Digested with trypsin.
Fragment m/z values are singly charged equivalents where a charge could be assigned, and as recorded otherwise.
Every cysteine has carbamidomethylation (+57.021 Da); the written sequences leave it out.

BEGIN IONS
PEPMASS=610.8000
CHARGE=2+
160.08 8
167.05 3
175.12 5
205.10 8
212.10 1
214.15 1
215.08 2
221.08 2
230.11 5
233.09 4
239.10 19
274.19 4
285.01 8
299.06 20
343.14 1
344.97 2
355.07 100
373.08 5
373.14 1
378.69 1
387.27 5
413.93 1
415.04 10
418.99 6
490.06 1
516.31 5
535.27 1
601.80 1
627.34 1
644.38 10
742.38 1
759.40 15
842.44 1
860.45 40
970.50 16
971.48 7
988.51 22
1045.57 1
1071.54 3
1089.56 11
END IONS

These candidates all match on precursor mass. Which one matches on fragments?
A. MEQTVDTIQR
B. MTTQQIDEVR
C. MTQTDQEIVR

MTQTDQEIVR, choice C.

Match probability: 99%
Ion assignments:
y1 175.12
y2 274.19
y3 387.27
y4 516.31
y5 644.38
y6 759.40
y7 860.45
y8 988.51
y9 1089.56
b2 233.09
y5-NH3 627.34
y6-NH3 742.38
y7-H2O 842.44
y8-H2O 970.50
y8-NH3 971.48
y9-H2O 1071.54
b2-H2O 215.08
b3-H2O 343.14
a2 205.10
parent-H2O++ 601.80
int TQ-H2O 212.10
int TQ 230.11
int DQE 373.14